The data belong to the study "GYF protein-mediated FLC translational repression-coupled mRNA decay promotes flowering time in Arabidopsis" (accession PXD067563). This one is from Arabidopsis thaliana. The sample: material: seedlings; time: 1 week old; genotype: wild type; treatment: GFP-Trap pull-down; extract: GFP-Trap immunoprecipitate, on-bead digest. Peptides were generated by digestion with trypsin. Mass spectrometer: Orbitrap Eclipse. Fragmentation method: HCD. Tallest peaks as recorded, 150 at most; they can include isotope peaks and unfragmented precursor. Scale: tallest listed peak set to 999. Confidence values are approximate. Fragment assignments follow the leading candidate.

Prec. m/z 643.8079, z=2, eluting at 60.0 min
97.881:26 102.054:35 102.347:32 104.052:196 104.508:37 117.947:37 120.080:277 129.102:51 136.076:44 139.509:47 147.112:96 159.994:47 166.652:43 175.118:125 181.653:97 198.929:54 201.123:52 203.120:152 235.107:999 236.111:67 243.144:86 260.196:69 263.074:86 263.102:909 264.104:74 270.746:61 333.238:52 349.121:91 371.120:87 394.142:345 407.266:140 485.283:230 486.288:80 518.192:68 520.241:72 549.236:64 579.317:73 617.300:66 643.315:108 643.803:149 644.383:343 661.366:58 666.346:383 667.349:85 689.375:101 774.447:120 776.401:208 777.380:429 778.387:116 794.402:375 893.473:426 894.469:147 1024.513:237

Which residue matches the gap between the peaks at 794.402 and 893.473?
Taking the difference yields 99.071, in agreement with valine (V), residue mass 99.068.

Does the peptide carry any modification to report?
No, none.

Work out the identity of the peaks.
147.112 -> y1, 260.196 -> y2, 407.266 -> y3, 579.317 -> y5, 666.346 -> y6, 794.402 -> y7, 893.473 -> y8, 1024.513 -> y9, 263.102 -> b2, 394.142 -> b3, 129.102 -> y1-H2O, 776.401 -> y7-H2O, 777.380 -> y7-NH3, 235.107 -> a2, 643.803 -> p^2, 104.052 -> immonium M, 120.080 -> immonium F, 236.111 -> a2+i, 264.104 -> b2+i, 667.349 -> y6+i, 778.387 -> y7-NH3+i, 894.469 -> y8+i

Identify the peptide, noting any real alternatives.
#1 DFMVQSGDFLK, high, 99%

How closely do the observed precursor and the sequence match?
Referenced to the computed m/z of 643.8079, the error is 0.0 ppm.

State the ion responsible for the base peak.
The peak at m/z 235.107 is assigned to a2, which represents the first 2 residues (DF), charge 1+, minus CO.

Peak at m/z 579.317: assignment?
m/z 579.317 is identified as y5, representing the last 5 residues (GDFLK), charge 1+.

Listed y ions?
y1, y2, y3, y5, y6, y7, y8 and y9.